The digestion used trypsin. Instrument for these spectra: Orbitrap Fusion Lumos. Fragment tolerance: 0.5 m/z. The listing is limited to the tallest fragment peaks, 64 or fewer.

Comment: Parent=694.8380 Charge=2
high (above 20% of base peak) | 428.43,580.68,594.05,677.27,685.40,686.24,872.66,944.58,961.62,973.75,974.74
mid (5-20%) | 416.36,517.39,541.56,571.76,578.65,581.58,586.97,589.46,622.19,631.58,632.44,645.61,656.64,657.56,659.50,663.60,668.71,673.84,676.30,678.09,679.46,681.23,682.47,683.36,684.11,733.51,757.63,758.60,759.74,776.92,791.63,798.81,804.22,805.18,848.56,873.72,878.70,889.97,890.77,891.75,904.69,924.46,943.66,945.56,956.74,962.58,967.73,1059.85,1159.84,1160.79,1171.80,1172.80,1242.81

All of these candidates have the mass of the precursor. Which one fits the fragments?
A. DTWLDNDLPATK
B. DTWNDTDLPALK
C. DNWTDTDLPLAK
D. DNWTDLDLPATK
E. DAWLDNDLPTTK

C, which is DNWTDTDLPLAK. Count of matched b and y ions: 8 for A, 13 for B, 16 for C, 9 for D and 2 for E.

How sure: 99%
Fragment annotation: 428.43 -> y4; 541.56 -> y5; 656.64 -> y6; 757.63 -> y7; 872.66 -> y8; 973.75 -> y9; 1159.84 -> y10; 580.68 -> y10^2; 416.36 -> b3; 517.39 -> b4; 632.44 -> b5; 733.51 -> b6; 848.56 -> b7; 961.62 -> b8; 1171.80 -> b10; 1242.81 -> b11; 956.74 -> y9-NH3; 943.66 -> b8-H2O; 944.58 -> b8-NH3; 686.24 -> p-H2O^2; 758.60 -> y7 isotope; 873.72 -> y8 isotope; 945.56 -> b8-NH3 isotope; 962.58 -> b8 isotope; 974.74 -> y9 isotope; 1160.79 -> y10 isotope